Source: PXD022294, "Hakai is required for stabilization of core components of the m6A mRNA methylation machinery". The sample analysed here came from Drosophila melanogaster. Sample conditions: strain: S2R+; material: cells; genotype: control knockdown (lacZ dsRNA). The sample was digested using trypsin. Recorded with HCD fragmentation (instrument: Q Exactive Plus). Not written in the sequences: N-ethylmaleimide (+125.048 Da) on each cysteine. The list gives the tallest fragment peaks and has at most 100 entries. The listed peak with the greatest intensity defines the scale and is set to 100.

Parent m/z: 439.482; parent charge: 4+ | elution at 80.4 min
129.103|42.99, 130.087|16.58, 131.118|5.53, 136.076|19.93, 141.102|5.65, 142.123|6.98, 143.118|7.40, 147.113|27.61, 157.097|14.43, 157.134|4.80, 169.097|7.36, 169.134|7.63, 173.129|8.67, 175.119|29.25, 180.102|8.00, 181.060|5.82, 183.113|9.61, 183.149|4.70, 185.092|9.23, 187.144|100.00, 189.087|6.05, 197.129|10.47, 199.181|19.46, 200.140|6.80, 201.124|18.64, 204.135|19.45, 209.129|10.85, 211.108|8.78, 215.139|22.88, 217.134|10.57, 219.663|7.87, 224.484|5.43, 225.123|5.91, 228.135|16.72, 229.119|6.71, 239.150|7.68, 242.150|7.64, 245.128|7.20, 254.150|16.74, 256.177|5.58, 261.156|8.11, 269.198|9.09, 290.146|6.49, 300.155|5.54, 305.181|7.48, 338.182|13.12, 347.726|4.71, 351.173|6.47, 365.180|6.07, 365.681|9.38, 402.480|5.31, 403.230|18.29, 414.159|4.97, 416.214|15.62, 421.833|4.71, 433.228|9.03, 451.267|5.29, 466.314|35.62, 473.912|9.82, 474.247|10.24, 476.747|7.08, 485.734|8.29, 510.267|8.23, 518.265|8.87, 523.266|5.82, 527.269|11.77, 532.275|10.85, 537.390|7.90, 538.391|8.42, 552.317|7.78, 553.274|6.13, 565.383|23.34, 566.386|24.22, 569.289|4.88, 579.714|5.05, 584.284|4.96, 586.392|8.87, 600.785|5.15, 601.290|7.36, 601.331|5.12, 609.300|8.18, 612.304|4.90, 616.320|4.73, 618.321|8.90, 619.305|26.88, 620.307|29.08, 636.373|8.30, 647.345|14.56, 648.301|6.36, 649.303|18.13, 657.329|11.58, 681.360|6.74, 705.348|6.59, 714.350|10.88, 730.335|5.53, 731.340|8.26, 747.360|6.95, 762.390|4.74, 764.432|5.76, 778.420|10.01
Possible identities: {"TILNLM[Oxidation]TSSPKHPDGK": 0.99}
PTMs: oxidation on M6
Theoretical neutral mass: 1753.9033 Da
Intensity explained: 32%
Bonds covered: 13 of 15
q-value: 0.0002
Annotated peaks:
129.10	y1-H2O+
130.09	y1-NH3+
147.11	y1+
185.09	y5+++
187.14	a2+
197.13	b2-H2O+
204.14	y2+
215.14	b2+
416.21	y4+
433.23	y8++
476.75	y9++
518.27	y10-H2O++
527.27	y10++
553.27	y5+
600.79	y11++
601.29	y11++ isotope
657.33	y12++
681.36	y6+
705.35	y13-H2O++
714.35	y13++
762.39	y14-NH3++
778.42	y7+